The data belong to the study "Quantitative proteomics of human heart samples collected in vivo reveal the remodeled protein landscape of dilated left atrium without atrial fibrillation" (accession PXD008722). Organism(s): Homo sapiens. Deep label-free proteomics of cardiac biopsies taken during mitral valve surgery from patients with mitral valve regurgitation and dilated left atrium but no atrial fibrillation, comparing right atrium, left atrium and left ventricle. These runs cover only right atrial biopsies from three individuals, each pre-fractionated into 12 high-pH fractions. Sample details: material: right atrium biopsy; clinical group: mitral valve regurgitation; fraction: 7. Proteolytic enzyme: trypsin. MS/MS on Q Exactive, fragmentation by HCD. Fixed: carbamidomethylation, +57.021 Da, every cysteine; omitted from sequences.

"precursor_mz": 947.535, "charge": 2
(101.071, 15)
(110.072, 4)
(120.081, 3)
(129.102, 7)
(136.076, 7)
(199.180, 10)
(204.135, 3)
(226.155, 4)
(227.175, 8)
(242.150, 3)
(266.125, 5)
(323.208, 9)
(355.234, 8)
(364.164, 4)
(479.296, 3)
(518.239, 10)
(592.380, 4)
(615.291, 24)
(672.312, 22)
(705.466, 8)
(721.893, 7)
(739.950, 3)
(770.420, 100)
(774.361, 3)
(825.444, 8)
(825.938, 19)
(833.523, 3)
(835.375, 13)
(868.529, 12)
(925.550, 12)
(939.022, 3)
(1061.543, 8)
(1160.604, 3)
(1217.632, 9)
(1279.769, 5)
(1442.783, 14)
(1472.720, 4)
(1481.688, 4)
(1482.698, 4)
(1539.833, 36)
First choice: LLQPPKGVLLYGPPGCGK
Posterior probability: 99%
Other contenders: n/a
Chemical formula: C88H144N22O22S
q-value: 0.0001
Protein: Outer mitochondrial transmembrane helix translocase (ATAD1, Q8NBU5)
Location: 122-139
Taxon: Homo sapiens
Precursor neutral mass: 1893.055 Da
Peak assignments:
101.071  immonium Q
129.102  y1-18
136.076  immonium Y
199.180  a2
204.135  y2
226.155  internal PK
227.175  b2
242.150  internal LQ
323.208  internal PPK
355.234  b3
364.164  y3
479.296  internal PPKGV
518.239  y5
592.380  internal PPKGVL
615.291  y6
672.312  y7
721.893  y14^2
770.420  y15^2
825.938  y16-17^2
833.523  b8
835.375  y8
939.022  precursor-17^2
1061.543  y10
1160.604  y11
1217.632  y12
1279.769  b12
1442.783  y14
1539.833  y15